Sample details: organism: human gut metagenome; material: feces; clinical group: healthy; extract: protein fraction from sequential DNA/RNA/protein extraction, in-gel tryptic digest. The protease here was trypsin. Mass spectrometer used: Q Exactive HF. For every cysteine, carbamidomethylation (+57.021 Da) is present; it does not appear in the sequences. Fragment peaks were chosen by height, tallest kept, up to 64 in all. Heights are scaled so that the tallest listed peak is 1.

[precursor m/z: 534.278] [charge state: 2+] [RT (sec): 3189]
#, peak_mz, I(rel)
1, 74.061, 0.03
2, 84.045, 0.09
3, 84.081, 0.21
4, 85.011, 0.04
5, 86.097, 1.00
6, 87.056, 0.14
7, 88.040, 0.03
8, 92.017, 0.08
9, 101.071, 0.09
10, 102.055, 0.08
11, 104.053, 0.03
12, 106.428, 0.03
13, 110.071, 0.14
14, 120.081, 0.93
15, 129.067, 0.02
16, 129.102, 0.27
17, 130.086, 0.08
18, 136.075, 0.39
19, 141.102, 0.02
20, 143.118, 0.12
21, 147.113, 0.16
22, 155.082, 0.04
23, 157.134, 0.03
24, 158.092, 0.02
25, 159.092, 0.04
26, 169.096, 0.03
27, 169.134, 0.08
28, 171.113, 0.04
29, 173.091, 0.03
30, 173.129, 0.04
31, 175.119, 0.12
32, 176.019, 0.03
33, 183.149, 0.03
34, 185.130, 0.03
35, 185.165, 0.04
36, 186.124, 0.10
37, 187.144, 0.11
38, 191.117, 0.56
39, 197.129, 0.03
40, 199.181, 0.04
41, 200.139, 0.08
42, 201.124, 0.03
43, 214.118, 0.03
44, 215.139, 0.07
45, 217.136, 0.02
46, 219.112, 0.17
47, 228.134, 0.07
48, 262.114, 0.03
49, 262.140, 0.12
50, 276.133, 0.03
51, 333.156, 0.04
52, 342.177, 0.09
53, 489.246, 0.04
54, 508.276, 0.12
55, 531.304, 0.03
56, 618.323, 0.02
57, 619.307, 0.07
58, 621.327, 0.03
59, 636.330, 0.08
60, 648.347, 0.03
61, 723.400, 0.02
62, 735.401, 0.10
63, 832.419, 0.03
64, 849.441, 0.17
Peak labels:
y1 +K	147.113
y2 +D	262.140
y4 +FV	508.276
y5 +Q	636.330
y6 +V	735.401
y7 +N	849.441
b2 +AF	219.112
b3 +N	333.156
y1-H2O	129.102
y1-NH3	130.086
y5-H2O	618.323
y5-NH3	619.307
y7-NH3	832.419
a2	191.117
int(NVQ)	342.177
int(FNVQ)	489.246
imm Q-NH3	84.045
imm K-NH3	84.081
imm N	87.056
imm D	88.040
imm Q	101.071
imm F	120.081
Putative peptide: AFNVQFVDK 99%
Mods: none; Calculated mass: 1066.5447 Da; Explained intensity: 52%; Bonds covered: 6 of 8; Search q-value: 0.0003; Order taken from the database: A1-F2, F6-V7